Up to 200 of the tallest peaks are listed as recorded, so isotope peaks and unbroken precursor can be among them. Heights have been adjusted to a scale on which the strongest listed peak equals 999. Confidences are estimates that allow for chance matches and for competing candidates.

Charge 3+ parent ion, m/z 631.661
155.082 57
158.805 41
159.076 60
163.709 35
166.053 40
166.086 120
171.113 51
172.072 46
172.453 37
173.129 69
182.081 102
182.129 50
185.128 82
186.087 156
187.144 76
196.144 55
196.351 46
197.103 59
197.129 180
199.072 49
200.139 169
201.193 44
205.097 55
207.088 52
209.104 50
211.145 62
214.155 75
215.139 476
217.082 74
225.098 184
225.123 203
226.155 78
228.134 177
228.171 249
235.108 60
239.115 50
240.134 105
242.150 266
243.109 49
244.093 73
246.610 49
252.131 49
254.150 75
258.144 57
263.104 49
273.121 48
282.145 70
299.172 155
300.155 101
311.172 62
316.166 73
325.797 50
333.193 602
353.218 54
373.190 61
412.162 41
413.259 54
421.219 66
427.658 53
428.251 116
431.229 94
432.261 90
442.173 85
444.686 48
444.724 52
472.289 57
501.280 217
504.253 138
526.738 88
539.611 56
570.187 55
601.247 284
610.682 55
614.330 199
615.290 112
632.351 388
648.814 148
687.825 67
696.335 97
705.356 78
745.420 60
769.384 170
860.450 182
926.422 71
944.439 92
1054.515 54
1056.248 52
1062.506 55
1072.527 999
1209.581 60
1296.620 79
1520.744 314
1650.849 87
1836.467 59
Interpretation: ELIQISHPDDREALEK [very high]
Modifications: none
Elemental formula: C81H133N23O29
Monoisotopic mass: 1891.9640 Da
Intensity explained: 28%
Backbone bonds with an ion: 8 of 15
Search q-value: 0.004
Measured neutral mass: 1891.961 Da
Residues the ladder does not order: E1-L2, P8-D9, R11-K16
Matched peaks:
215.139 → a_2
225.123 → b_2-H2O
258.144 → y_2-H2O
648.814 → y_11²⁺
705.356 → y_12²⁺
745.420 → y_6
769.384 → y_13²⁺
860.450 → y_7
1054.515 → y_9-H2O
1072.527 → y_9
1209.581 → y_10
1296.620 → y_11
1520.744 → y_13-NH3
1650.849 → y_14

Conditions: Organism(s): Caenorhabditis elegans. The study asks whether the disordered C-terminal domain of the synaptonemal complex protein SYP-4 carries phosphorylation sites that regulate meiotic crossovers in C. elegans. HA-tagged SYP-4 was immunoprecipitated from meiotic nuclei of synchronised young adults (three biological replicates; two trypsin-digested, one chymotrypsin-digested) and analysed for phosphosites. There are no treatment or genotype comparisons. The sample: strain: syp-4::ha(ie29); gfp::cosa-1(meIs8); genotype: HA-tagged SYP-4, GFP-tagged COSA-1; material: meiotic nuclei from germline; time: young adult (48 hours after L1); medium: peptone-enriched nematode growth medium with E. coli OP50; treatment: bait: anti-HA antibody (SYP-4::HA); extract: anti-HA immunoprecipitation, in-gel digestion. enzyme=chymotrypsin.